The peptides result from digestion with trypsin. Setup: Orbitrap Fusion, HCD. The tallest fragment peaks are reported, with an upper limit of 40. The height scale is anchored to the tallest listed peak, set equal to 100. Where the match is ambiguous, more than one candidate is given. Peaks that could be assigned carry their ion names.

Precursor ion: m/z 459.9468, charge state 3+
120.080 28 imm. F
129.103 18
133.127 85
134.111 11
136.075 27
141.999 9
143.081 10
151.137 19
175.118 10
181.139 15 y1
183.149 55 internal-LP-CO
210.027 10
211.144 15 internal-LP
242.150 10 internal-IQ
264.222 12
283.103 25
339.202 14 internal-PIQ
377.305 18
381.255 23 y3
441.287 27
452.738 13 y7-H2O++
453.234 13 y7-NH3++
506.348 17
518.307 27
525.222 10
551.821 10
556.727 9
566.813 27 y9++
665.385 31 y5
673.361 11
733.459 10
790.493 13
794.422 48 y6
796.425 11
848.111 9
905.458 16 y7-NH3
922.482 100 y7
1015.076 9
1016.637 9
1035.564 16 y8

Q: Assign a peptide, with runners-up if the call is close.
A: K[+4.0251]LPIQEFHLSR[+6.0201]
Assignment confidence: secure, 99%

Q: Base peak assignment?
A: Identity of m/z 922.482: y7 - the last 7 residues (QEFHLSR), charge 1+.

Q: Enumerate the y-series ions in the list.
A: y1, y3, y5, y6, y7, y8 and y9.

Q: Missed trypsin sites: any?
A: Zero missed sites.

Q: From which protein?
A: Flap endonuclease 1 (FEN1, P39748), residues 201 to 211.